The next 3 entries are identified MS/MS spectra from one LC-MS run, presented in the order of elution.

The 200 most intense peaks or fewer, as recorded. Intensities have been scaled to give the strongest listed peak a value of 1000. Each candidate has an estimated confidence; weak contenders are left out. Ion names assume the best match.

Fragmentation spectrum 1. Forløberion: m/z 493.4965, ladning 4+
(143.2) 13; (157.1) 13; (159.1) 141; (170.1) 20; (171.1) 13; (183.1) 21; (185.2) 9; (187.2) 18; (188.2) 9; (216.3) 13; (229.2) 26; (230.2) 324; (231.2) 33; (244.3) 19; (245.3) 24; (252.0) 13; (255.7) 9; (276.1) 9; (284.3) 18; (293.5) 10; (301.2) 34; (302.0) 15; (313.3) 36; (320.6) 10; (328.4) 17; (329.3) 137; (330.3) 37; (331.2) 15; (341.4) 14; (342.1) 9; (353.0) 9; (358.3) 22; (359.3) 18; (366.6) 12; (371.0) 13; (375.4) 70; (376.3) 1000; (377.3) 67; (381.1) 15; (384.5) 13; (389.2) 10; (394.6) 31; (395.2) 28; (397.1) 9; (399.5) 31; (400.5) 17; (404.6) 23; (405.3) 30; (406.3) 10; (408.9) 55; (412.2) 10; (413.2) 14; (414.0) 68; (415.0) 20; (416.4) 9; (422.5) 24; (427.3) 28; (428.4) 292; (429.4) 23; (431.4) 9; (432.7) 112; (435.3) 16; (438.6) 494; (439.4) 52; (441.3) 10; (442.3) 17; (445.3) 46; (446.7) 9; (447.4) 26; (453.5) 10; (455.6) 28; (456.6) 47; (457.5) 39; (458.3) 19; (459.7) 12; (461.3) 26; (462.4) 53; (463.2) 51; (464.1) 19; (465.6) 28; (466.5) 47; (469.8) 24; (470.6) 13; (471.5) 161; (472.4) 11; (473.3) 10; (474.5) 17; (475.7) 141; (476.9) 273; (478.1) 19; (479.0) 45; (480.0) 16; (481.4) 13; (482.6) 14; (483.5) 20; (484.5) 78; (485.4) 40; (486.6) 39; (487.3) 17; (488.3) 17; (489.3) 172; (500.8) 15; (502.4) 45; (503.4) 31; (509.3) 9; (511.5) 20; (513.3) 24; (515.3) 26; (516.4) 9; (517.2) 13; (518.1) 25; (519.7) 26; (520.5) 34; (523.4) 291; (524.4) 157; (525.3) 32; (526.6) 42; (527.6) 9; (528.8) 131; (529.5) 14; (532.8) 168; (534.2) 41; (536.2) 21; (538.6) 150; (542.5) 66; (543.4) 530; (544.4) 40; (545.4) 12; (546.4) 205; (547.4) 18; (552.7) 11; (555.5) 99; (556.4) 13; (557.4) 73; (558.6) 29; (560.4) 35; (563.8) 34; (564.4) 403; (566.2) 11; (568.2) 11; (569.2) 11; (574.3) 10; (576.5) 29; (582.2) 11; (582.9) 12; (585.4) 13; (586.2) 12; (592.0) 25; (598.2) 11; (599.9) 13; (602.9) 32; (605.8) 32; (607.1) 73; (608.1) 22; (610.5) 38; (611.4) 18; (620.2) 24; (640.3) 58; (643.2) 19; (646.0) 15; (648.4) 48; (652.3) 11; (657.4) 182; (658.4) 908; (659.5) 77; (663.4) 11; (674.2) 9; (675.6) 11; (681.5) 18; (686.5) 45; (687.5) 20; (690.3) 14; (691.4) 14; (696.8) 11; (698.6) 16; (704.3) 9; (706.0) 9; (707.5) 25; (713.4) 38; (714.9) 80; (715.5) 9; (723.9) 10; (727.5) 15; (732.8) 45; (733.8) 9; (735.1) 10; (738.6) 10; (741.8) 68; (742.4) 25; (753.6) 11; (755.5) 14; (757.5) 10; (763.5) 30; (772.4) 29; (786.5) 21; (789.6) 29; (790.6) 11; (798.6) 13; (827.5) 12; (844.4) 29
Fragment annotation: 376.3 (y1 +K[TMT6plex]), 546.4 (y3 +GL), 789.6 (y5 +GW), 528.8 (y7^2 +ND[Cation:Ca]), 564.4 (y8^2 +A), 657.4 (y9^2 +W), 714.9 (y10^2 +D), 329.3 (b1 +[TMT6plex]-V), 428.4 (b2 +V), 543.4 (b3 +D), 658.4 (b4 +D), 844.4 (b5 +W), 555.5 (y8-H2O^2), 471.5 (y2-H2O or y6^2), 159.1 (imm. W), 377.3 (y1+i), 429.4 (b2+i), 544.4 (b3+i), 547.4 (y3+i), 659.5 (b4+i), 790.6 (y5+i)
Rank 1: [TMT6plex]-VVDDWANDGWGLK[TMT6plex] with a calcium ion in place of two protons (+37.947 Da); the site is not settled
Estimated confidence: strong, 90%
Alternatives: none found
Protein's organism: Mus musculus

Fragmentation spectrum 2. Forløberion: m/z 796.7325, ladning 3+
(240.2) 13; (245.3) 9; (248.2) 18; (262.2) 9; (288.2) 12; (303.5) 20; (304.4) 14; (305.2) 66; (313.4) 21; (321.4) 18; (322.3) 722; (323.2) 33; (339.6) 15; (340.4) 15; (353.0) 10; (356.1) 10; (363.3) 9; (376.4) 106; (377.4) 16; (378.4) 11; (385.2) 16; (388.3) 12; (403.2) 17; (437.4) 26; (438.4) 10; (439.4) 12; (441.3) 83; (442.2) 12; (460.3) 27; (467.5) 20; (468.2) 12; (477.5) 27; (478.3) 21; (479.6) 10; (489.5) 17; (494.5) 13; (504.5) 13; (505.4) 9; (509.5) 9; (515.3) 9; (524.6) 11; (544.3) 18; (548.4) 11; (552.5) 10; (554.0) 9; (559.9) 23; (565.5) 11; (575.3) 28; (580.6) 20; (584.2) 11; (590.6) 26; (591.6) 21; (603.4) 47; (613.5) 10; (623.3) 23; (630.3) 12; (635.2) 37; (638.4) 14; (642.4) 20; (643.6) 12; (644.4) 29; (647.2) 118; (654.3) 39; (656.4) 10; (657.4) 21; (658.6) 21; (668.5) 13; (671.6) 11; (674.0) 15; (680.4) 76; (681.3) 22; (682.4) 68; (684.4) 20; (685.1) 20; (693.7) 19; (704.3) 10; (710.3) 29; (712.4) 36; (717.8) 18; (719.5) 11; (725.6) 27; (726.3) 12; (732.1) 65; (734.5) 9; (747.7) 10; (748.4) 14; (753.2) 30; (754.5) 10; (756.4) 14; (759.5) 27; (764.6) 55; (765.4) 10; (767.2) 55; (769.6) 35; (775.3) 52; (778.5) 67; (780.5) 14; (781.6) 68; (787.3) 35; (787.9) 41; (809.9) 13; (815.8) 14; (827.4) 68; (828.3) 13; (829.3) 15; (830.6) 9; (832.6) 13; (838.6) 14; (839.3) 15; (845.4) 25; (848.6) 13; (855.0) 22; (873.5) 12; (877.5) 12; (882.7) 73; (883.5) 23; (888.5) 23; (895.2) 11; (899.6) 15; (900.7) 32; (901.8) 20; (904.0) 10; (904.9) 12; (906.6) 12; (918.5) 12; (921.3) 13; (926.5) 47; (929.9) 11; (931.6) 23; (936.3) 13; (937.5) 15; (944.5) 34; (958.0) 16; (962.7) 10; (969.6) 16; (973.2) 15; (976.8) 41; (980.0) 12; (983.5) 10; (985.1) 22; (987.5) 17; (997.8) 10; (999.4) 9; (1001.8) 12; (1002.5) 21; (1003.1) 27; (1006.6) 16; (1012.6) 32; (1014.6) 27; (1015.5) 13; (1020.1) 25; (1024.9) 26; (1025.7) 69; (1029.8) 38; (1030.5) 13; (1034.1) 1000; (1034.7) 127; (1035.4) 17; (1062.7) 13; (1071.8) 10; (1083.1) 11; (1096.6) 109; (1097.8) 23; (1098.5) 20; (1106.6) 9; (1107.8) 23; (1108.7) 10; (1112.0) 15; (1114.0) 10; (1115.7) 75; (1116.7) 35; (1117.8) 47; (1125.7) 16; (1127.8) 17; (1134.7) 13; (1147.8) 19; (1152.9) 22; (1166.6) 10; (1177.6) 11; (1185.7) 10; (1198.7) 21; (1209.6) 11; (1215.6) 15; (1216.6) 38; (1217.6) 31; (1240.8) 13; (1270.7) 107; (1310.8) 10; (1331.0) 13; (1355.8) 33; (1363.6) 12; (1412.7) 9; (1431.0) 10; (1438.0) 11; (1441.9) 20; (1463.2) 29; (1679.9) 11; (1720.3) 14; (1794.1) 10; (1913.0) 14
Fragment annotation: 322.3 (y2 +FR), 437.4 (y3 +D), 623.3 (y5 +GE), 680.4 (y6 +G), 926.5 (y8 +VF), 1096.6 (y10 +AV), 888.5 (y16^2), 1029.8 (y19^2 +GPQ), 769.6 (b6), 882.7 (b7 +L), 647.2 (b10^2 +C[Carbamidomethyl]LD[Cation:Na]), 682.4 (b11^2 +A), 732.1 (b12^2 +V), 781.6 (b13^2 +V), 1034.1 (b18^2), 1107.8 (b19^2 +F), 305.2 (y2-NH3), 1216.6 (y11-NH3), 467.5 (b3-H2O), 376.4 (b6-H2O^2), 438.4 (y3+i), 681.3 (y6+i), 1097.8 (y10+i), 1217.6 (y11-NH3+i)
Rank 1: [TMT6plex]-TGPQVGLC[Carbamidomethyl]LDAVVFGGEDFR plus a sodium ion in place of a proton (+21.982 Da), site not determined
Estimated confidence: strong, 90%
Alternatives: none found
Protein's organism: Mus musculus

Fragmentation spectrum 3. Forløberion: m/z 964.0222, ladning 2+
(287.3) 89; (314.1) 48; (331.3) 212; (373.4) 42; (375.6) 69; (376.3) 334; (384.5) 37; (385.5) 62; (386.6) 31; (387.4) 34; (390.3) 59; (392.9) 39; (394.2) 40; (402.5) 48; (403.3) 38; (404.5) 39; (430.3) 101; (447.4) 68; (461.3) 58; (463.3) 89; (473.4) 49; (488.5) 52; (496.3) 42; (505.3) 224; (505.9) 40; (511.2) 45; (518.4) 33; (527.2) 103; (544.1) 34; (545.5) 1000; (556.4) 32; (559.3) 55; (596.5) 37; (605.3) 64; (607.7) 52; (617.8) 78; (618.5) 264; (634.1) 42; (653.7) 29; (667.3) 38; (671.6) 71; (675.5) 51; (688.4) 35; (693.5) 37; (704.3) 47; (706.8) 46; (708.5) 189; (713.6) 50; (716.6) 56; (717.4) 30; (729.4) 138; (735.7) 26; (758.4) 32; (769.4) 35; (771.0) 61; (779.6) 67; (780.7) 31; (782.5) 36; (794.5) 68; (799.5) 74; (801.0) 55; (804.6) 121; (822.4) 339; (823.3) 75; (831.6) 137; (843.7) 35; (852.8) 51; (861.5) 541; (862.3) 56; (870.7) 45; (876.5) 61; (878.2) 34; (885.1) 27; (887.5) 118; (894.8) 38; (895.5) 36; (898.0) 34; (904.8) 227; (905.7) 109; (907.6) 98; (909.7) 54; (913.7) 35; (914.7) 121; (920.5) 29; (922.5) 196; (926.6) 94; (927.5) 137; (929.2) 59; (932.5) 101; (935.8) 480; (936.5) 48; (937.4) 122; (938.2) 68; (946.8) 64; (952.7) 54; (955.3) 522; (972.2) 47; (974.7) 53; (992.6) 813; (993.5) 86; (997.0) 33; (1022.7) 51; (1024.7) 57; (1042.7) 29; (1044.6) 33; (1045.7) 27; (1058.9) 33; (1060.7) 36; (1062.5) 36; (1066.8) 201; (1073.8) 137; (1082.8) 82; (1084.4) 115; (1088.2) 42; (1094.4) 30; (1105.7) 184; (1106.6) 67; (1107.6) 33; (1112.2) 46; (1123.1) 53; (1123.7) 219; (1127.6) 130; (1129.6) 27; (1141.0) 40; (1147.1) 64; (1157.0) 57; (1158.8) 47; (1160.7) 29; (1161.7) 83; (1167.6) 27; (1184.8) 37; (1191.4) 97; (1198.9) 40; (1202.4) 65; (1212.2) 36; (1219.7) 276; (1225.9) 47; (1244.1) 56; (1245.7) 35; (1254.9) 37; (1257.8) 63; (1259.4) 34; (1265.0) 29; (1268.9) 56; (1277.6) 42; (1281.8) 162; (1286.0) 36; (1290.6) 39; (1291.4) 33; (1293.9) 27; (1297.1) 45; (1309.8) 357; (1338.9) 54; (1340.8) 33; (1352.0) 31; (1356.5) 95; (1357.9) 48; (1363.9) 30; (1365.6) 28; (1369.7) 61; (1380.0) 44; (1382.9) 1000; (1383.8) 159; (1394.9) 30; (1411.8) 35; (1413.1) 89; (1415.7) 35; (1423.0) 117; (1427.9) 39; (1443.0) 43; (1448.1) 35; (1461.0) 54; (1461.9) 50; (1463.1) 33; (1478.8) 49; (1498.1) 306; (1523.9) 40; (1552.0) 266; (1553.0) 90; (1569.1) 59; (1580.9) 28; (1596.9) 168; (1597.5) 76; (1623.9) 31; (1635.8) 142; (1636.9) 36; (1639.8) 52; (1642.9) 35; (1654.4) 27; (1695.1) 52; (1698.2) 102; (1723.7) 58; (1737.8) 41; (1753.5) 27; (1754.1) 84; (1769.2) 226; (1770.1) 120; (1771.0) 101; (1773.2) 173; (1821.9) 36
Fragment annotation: 376.3 (y1 +K[TMT6plex]), 505.3 (y2 +E), 618.5 (y3 +L), 861.5 (y5 +GW), 992.6 (y6 +M), 1105.7 (y7 +I), 1219.7 (y8 +N), 1382.9 (y9 +Y), 1498.1 (y10 +D), 1596.9 (y11 +V), 331.3 (b1 +[TMT6plex]-T), 430.3 (b2 +V), 545.5 (b3 +D), 708.5 (b4 +Y), 822.4 (b5 +N), 935.8 (b6 +I), 1066.8 (b7 +M), 1123.7 (b8 +G), 1309.8 (b9 +W), 1423.0 (b10 +L), 1552.0 (b11 +E), 974.7 (y6-H2O), 794.5 (a5), 907.6 (a6), 1281.8 (a9), 804.6 (y4 or b5-H2O), 955.3 (parent-H2O^2), 823.3 (b5+i), 862.3 (y5+i), 993.5 (y6+i), 1383.8 (y9+i), 1553.0 (b11+i)
Rank 1: [TMT6plex]-TVDYNIMGWLEK[TMT6plex]
Estimated confidence: very strong, 99%
Alternatives: none found
Protein's organism: Mus musculus

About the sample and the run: This sample is of Mus musculus origin. The sample: strain: Diversity Outbred; material: heart; mixed in run: 10 mice of ages 6, 12 and 18 months, both sexes. Protein cleavage by trypsin. Note that the data were acquired on Orbitrap Fusion with CID fragmentation. Low-resolution MS/MS; allow 0.5 m/z on fragment masses.